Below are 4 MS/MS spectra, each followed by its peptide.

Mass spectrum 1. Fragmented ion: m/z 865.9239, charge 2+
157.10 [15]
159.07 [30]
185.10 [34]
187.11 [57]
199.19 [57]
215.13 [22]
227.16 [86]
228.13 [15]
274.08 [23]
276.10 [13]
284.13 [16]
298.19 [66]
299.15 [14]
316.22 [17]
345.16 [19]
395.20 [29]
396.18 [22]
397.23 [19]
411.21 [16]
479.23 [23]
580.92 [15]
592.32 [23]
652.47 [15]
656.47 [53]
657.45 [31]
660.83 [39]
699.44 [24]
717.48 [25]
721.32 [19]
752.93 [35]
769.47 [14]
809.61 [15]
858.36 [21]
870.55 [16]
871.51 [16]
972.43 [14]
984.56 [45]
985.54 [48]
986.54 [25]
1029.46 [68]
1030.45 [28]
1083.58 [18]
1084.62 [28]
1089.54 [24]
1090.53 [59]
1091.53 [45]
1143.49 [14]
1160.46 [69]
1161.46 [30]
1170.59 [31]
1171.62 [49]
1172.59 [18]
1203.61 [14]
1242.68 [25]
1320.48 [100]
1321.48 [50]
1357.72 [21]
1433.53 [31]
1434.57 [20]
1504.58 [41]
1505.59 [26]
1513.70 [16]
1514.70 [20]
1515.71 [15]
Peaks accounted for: 185.10: y1; 199.19: a2; 227.16: b2; 298.19: b3; 316.22: y2; 411.21: b4; 479.23: y3; 580.92: y9++; 592.32: y4; 660.83: y10++; 717.48: y11++; 721.32: y5; 752.93: y12++; 809.61: y13++; 858.36: y6; 972.43: y7; 1029.46: y8; 1030.45: y8 M+1; 1143.49: y9-NH3; 1160.46: y9; 1161.46: y9 M+1; 1320.48: y10; 1321.48: y10 M+1; 1433.53: y11; 1434.57: y11 M+1; 1504.58: y12; 1505.59: y12 M+1
Peptide call: ILALC(+57.02)MGNHELYMR(+10.01)
Chance of being right: 0.99
Modified residues: carbamidomethylation on C5 and a heavy SILAC label on R14; Cleavages seen: 13 of 13; Neutral mass: 1729.833 Da

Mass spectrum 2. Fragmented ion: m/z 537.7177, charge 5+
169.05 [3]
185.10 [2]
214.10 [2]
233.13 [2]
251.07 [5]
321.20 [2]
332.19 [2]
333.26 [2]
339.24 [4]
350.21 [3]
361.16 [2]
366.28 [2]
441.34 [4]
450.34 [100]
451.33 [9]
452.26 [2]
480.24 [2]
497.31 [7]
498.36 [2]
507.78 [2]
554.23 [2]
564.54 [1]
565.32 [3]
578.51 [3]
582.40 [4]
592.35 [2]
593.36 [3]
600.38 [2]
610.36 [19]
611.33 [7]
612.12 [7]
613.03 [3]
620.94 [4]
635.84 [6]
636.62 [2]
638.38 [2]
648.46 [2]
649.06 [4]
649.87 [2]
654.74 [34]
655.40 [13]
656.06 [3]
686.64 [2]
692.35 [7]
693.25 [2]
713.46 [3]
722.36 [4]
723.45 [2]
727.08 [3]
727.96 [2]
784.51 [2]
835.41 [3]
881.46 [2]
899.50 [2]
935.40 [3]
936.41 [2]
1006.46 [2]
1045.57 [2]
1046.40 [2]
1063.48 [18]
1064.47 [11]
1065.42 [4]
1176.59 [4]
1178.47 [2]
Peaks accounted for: 251.07: b2; 332.19: b3-H2O; 333.26: b3-NH3; 339.24: y3; 350.21: b3; 450.34: y8++; 497.31: b4; 498.36: b4 M+1; 507.78: y9++; 593.36: b5-NH3; 600.38: y5-H2O; 610.36: b5; 611.33: b5 M+1; 620.94: y11++; 654.74: y18+++; 713.46: y6-H2O; 727.08: y13++; 899.50: y8
Peptide call: K(+8.01)NVFIIGATNR(+10.01)PDIIDPAILR(+10.01)PGR(+10.01)
Chance of being right: 0.99
Modified residues: a heavy SILAC label on K1, a heavy SILAC label on R11, a heavy SILAC label on R21 and a heavy SILAC label on R24; Cleavages seen: 10 of 23; Taxon: Homo sapiens; Neutral mass: 2683.552 Da

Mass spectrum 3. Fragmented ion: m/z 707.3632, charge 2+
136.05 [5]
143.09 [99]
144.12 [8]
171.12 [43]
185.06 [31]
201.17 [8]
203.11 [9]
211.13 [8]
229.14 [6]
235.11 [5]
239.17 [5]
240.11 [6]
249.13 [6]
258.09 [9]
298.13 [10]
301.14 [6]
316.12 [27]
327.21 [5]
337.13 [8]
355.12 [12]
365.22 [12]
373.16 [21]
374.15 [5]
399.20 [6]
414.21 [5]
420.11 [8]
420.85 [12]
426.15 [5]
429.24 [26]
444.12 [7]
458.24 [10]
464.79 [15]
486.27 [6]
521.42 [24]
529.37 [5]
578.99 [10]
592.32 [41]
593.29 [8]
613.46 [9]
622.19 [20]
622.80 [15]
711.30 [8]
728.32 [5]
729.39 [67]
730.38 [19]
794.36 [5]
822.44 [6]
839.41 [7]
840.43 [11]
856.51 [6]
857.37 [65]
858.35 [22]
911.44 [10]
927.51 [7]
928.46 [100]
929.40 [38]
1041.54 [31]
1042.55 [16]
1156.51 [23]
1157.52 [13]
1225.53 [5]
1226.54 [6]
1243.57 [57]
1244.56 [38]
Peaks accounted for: 136.05: immonium Y; 143.09: a2; 171.12: b2; 185.06: y1; 240.11: b3-H2O; 258.09: b3; 298.13: y2-H2O; 316.12: y2; 355.12: b4-H2O; 373.16: b4; 374.15: b4 M+1; 429.24: y3; 458.24: a5; 464.79: y7++; 486.27: b5; 521.42: y8++; 529.37: a6; 578.99: y9++; 592.32: y4; 593.29: y4 M+1; 613.46: y10-H2O++; 622.19: y10++; 711.30: y5-H2O; 729.39: y5; 730.38: y5 M+1; 794.36: a8; 822.44: b8; 839.41: y6-H2O; 840.43: y6-NH3; 857.37: y6; 858.35: y6 M+1; 911.44: y7-NH3; 928.46: y7; 929.40: y7 M+1; 1041.54: y8; 1042.55: y8 M+1; 1156.51: y9; 1157.52: y9 M+1; 1225.53: y10-H2O; 1226.54: y10-NH3; 1243.57: y10; 1244.56: y10 M+1
Peptide call: GISDLAQHYLMR(+10.01)
Chance of being right: 0.99
Modified residues: a heavy SILAC label on R12; Cleavages seen: 10 of 11; Taxon: Homo sapiens; Neutral mass: 1412.712 Da

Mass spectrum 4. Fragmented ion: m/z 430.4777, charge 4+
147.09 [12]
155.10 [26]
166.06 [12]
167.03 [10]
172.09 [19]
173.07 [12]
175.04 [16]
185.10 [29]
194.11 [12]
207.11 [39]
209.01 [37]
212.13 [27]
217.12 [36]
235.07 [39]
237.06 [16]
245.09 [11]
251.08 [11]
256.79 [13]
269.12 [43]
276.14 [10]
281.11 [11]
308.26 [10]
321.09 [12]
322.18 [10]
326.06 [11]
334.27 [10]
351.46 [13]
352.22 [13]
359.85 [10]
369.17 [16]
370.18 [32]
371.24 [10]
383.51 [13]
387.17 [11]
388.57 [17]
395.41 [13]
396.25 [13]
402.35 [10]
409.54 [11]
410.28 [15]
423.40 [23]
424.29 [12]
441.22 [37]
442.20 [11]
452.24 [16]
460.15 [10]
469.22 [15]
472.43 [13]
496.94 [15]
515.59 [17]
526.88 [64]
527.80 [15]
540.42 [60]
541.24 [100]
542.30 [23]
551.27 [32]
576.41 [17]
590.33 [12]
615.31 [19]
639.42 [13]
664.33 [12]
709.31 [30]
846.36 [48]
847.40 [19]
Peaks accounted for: 155.10: y1; 194.11: y2-H2O; 212.13: y2; 269.12: y3; 281.11: b2-NH3; 352.22: y4-H2O; 370.18: y4; 371.24: y4 M+1; 441.22: y5; 442.20: y5 M+1; 472.43: b8++; 540.42: y6; 541.24: b4 or y11++; 590.33: b10++ or y12++; 639.42: y7; 709.31: b6; 846.36: b7; 847.40: b7 M+1
Peptide call: MR(+10.01)QDPAHPHVVATGGK(+8.01)
Chance of being right: 0.99
Modified residues: a heavy SILAC label on R2 and a heavy SILAC label on K16; Cleavages seen: 10 of 15; Taxon: Homo sapiens; Neutral mass: 1717.882 Da

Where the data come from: Material from Homo sapiens was analysed. The experiment used Orbitrap Fusion as its mass spectrometer. Fragment m/z values are accurate only to about 0.5.